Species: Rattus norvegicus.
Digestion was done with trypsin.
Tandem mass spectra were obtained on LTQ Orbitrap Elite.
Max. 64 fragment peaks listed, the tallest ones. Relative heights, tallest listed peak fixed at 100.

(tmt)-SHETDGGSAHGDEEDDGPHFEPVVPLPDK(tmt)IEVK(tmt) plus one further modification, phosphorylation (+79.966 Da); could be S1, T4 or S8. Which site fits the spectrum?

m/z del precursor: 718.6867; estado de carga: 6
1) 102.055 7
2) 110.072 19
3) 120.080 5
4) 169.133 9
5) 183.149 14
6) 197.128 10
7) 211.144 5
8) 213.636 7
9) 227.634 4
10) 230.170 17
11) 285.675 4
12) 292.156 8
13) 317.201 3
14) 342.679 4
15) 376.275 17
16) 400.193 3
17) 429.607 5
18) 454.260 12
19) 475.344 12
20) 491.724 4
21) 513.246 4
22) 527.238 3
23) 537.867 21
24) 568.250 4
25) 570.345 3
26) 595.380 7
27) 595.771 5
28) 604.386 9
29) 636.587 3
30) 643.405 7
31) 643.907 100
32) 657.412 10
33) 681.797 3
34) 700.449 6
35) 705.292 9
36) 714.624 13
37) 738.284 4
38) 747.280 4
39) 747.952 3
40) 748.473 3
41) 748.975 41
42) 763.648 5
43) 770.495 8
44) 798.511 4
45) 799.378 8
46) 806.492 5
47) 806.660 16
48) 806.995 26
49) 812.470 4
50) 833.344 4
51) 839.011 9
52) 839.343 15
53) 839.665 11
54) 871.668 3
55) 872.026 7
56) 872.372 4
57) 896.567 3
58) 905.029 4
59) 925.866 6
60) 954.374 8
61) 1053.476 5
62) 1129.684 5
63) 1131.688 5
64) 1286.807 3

Site = S8; peptide = (tmt)-SHETDGGS(ph)AHGDEEDDGPHFEPVVPLPDK(tmt)IEVK(tmt). Placement on S8 fits b4++ at 342.679, b5++ at 400.193 and b5 at 799.378; placement on T4 does not. The signal assigned to b3++ at 292.156, b2 at 454.260 and b5 at 799.378 is compatible with S8 and not with S1.

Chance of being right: 0.99
Assigned peaks: 102.055 (immonium E); 110.072 (immonium H); 120.080 (immonium F); 169.133 (internal PV-CO); 183.149 (internal PL-CO); 197.128 (internal PV); 211.144 (internal PL); 227.634 (b2++); 230.170 (whole tag); 292.156 (b3++); 317.201 (b1); 342.679 (b4++); 376.275 (y1); 400.193 (b5++); 429.607 (y7+++); 454.260 (b2); 475.344 (y2); 491.724 (b8-H3PO4++); 527.238 (b9-H3PO4++); 537.867 (y5++); 570.345 (internal PDK(tmt)); 595.380 (y6++); 595.771 (b10-H3PO4++); 604.386 (y3); 643.907 (y7++); 681.797 (b12-H3PO4++); 700.449 (y8++); 747.280 (b19+++); 748.975 (y9++); 798.511 (y10++); 799.378 (b5); 812.470 (internal PDK(tmt)IE); 871.668 (b22+++); 896.567 (y12++); 925.866 (b16-H3PO4++); 954.374 (b17-H3PO4++); 1053.476 (b9-H3PO4); 1286.807 (y7)